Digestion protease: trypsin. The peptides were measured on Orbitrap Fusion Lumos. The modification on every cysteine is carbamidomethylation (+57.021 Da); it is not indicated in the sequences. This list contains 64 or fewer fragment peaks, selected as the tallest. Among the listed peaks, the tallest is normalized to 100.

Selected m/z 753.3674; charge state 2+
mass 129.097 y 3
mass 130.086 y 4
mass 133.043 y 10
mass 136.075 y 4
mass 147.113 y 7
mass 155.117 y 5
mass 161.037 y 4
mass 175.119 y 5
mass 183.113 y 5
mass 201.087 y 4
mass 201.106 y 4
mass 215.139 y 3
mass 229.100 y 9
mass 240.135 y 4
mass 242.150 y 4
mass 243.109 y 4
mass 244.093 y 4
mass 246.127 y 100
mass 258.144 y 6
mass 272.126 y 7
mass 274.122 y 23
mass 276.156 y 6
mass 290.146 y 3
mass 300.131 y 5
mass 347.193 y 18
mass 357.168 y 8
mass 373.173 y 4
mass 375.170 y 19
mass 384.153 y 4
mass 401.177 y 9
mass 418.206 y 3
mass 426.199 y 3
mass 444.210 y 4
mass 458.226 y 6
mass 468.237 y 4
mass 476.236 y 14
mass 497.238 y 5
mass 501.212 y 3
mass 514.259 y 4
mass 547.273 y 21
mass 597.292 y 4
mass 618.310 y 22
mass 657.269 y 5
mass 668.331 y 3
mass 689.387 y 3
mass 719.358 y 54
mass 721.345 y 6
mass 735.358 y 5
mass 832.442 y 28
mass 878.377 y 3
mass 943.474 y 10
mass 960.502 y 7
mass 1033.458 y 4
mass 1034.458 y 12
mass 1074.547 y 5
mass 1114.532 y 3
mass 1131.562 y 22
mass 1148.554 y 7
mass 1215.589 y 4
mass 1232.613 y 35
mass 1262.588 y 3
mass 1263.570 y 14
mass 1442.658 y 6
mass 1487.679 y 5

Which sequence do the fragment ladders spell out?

Precursor (2+) at m/z 753.3674: neutral mass 1504.720 Da.

y series from the C-terminal end, starting value H2O + H+ (19.018):
y1 147.113: +128.095 = K
y2 276.156: +129.043 = E
y3 347.193: +71.037 = A
y4 476.236: +129.043 = E
y5 547.273: +71.037 = A
y6 618.310: +71.037 = A
y7 719.358: +101.048 = T
y8 832.442: +113.084 = L/I
y9 960.502: +128.060 = Q
y10 1074.547: +114.045 = N
y11 1131.562: +57.015 = G
y12 1232.613: +101.051 = T
From the end of the y ladder to the whole peptide (MH+): 273.11 = a gap that fits C(+57.02) + L/I, or S + W (order open)

b ladder as read from the N-terminus, with a proton (1.007) as the base:
b2 274.122: +273.115 = a gap that fits C(+57.02) + L/I, or S + W (order open)
b3 375.170: +101.048 = T

Reading, N- to C-terminus: <gap 273.115>TGNQLTAAEAEK (unresolved stretches are given as masses). Mass does not tell L from I, so L stands for either.

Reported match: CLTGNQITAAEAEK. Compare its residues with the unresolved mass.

- C(cam)L: calculated 273.115, observed 273.115
The peptide's calculated mass is 1504.719 Da.

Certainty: 99%
Peak identities: 147.11 [y1 +K]; 276.16 [y2 +E]; 347.19 [y3 +A]; 476.24 [y4 +E]; 547.27 [y5 +A]; 618.31 [y6 +A]; 719.36 [y7 +T]; 832.44 [y8 +I]; 960.50 [y9 +Q]; 1074.55 [y10 +N]; 1131.56 [y11 +G]; 1232.61 [y12 +T]; 274.12 [b2 +CL]; 375.17 [b3 +T]; 130.09 [y1-NH3]; 258.14 [y2-H2O]; 458.23 [y4-H2O]; 943.47 [y9-NH3]; 1114.53 [y11-NH3]; 1215.59 [y12-NH3]; 657.27 [b6-NH3]; 133.04 [a1]; 246.13 [a2]; 201.09 [int AE]; 215.14 [int LT]; 242.15 [int QI]; 243.11 [int NQ]; 272.13 [int AAE]; 300.13 [int GNQ]; 373.17 [int TAAE]; 401.18 [int TGNQ]